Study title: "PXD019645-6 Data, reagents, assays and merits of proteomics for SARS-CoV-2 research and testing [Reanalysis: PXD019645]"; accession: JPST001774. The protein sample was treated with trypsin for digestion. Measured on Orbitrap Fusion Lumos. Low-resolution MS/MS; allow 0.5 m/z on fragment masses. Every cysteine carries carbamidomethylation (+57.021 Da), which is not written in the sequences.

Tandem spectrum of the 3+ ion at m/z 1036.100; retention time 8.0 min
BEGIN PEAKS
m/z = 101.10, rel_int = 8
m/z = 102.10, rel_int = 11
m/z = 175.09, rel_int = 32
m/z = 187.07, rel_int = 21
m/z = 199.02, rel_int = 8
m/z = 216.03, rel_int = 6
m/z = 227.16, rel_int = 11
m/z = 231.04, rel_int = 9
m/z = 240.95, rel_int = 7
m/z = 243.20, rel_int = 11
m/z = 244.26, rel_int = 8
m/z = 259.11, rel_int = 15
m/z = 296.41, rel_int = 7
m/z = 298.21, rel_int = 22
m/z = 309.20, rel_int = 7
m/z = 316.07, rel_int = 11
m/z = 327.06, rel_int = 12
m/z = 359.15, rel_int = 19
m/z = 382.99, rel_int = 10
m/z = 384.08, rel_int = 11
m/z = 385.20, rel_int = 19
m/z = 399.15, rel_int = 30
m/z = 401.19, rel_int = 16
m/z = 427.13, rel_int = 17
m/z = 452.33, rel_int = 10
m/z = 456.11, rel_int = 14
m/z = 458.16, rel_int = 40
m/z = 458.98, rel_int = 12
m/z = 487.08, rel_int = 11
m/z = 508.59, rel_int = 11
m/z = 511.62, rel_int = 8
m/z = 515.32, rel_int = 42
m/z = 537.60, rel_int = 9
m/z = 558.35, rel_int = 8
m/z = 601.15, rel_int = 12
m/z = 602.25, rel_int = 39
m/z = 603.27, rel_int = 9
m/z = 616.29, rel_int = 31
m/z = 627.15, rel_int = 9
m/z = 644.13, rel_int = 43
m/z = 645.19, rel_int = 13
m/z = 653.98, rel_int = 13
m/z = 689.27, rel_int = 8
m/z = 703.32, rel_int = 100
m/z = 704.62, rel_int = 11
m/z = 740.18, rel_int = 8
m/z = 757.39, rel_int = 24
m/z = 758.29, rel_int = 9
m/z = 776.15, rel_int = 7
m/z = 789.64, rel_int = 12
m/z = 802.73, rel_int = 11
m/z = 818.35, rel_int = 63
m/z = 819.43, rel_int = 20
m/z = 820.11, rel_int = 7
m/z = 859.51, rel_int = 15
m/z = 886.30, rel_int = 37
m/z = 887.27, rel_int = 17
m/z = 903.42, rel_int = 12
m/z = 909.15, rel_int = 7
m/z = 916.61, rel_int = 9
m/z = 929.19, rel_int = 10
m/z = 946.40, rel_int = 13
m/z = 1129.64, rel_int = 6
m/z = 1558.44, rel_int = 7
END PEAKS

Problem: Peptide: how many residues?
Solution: Length: 29 residues.

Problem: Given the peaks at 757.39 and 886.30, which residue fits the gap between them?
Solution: The separation is 128.91, consistent with glutamate (E) at residue mass 129.04.

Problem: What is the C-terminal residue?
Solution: Arginine, i.e. R.

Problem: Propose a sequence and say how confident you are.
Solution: GREDGELEEGELEDDGAEETQDTSGGPER
Confidence: high

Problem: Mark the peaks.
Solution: 703.32 is y7 | 818.35 is y8 | 644.13 is b6 | 515.32 is y5 | 458.16 is y4 or b4 | 602.25 is y6 | 886.30 is b8 | 175.09 is y1 | 616.29 is a6 | 757.39 is b7 | 819.43 is y8 13C | 887.27 is b8 13C | 401.19 is y3 | 946.40 is y9 | 645.19 is b6 13C | 601.15 is b11^2+ | 384.08 is y3-NH3 | 603.27 is y6 13C | 627.15 is b6-NH3 | 758.29 is b7 13C | 689.27 is y13^2+ | 740.18 is b7-NH3 | 1558.44 is b14

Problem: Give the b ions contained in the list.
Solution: b6, b7, b8, b11 and b14.

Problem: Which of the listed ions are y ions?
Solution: y1, y3, y5, y6, y7, y8, y9 and y13.

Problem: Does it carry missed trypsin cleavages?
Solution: 1 (after R2).